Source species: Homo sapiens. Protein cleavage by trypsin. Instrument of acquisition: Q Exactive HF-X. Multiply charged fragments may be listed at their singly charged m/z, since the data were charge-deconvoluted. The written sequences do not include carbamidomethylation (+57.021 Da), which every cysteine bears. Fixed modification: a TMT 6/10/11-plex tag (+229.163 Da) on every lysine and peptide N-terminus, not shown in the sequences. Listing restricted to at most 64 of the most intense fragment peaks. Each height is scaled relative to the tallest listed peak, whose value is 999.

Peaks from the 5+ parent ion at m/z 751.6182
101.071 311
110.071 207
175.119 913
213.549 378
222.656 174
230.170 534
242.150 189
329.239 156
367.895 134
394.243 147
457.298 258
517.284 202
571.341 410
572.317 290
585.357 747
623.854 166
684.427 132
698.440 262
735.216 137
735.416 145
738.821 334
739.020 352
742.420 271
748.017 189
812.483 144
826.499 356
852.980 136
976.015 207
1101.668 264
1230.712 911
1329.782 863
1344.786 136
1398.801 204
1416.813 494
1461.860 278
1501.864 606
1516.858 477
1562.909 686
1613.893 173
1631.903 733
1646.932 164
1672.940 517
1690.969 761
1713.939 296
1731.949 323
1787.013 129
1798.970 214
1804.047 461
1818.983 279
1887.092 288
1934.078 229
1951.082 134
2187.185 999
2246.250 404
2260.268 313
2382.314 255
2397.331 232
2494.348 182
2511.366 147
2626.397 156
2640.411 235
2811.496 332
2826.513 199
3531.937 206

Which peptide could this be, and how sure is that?
SAELNKEVSTNTAM(+15.99)IQTSKTEITELRR - 99%

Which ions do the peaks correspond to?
[(175.12, "y1"), (222.66, "y3++"), (394.24, "y6++"), (1461.86, "y10"), (1562.91, "y11"), (1690.97, "y12"), (1804.05, "y13"), (1951.08, "y14"), (517.28, "b3"), (1101.67, "b6"), (1230.71, "b7"), (1329.78, "b8"), (1416.81, "b9"), (1631.90, "b11"), (976.02, "b14++"), (1787.01, "y13-NH3"), (1887.09, "y14-CH4SO"), (1934.08, "y14-NH3"), (1398.80, "b9-H2O"), (1613.89, "b11-H2O"), (738.82, "p-CH4SO^5"), (748.02, "p-H2O^5"), (242.15, "internal-IQ"), (101.07, "immonium Q"), (230.17, "cleaved tag"), (739.02, "p-CH4SO^5 13C")]